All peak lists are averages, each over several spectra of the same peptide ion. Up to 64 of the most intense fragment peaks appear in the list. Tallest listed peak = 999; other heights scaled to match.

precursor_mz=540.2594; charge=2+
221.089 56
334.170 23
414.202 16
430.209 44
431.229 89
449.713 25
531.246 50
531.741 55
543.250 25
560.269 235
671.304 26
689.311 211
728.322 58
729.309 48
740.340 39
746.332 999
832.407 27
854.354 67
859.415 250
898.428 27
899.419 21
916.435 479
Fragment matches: 431.229 [y4]; 560.269 [y5 +E]; 689.311 [y6 +E]; 746.332 [y7 +G]; 859.415 [y8 +L]; 430.209 [y8 2+]; 916.435 [y9 +G]; 221.089 [b2 +YG]; 334.170 [b3 +L]; 414.202 [y4-NH3]; 543.250 [y5-NH3]; 671.304 [y6-H2O]; 728.322 [y7-H2O]; 729.309 [y7-NH3]; 898.428 [y9-H2O]; 449.713 [y9-H2O 2+]; 531.246 [precursor-H2O 2+]; 531.741 [precursor-NH3 2+]; 899.419 [y9-H2O M+1]
Possible identities:
1. YGLGEENAAR - confident
Modifications: none | Theoretical neutral mass: 1078.5043 Da | Bond coverage: 6 of 9 | Residues whose order the peaks leave open: N7-R10

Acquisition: The sample was prepared from Zea mays. Method used for fragmentation: CID.